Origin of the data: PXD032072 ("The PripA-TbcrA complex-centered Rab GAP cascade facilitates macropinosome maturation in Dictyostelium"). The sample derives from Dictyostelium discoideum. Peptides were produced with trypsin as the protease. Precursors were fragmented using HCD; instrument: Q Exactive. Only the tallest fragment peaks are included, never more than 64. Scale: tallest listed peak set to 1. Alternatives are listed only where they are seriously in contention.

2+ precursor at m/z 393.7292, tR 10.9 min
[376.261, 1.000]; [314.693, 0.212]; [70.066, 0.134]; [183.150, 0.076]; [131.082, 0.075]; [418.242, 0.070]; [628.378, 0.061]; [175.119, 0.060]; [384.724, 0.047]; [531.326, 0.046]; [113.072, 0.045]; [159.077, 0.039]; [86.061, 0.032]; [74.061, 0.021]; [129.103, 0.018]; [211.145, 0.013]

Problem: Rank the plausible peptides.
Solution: GTPIKDR [secure, 99%]

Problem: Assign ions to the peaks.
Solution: 70.066: imm. P, 74.061: imm. T, 131.082: a2, 159.077: b2, 175.119: y1, 314.693: y5^2, 384.724: precursor-H2O^2, 418.242: y3, 531.326: y4, 628.378: y5

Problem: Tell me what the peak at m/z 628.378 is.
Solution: m/z: 628.378 | Ion: y5 | Description: the last 5 residues (PIKDR), charge 1+

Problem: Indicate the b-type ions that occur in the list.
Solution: b2.

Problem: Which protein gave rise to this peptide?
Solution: PH domain-containing protein DDB_G0275795 (DDB_G0275795, Q1ZXL0), residues 275 to 281.